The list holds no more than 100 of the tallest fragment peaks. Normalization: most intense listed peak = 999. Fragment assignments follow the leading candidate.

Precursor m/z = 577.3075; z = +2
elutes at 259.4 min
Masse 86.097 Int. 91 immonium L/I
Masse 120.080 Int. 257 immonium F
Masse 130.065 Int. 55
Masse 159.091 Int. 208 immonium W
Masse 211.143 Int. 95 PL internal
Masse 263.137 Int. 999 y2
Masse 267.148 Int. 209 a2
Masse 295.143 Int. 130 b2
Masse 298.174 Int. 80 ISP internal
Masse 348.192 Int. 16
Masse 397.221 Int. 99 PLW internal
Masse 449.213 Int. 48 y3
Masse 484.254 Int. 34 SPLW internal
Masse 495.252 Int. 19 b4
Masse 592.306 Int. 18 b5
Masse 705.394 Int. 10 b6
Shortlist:
* FFISPLWPF [medium]
* FFLSPLWPF [very low]
Observed mass: 1152.600 Da

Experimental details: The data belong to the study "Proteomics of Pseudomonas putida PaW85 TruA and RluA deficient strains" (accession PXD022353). Material from Pseudomonas putida KT2440 was analysed. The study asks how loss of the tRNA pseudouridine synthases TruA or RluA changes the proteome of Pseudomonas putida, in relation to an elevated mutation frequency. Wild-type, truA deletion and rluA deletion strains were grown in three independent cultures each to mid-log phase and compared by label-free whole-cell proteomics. Experimental condition: strain: PaW85 (KT2440 isogenic); material: whole cells; genotype: wild type; medium: M9 glucose + casamino acids; time: mid-log phase. The enzyme used for digestion was trypsin. The instrument was LTQ Orbitrap XL.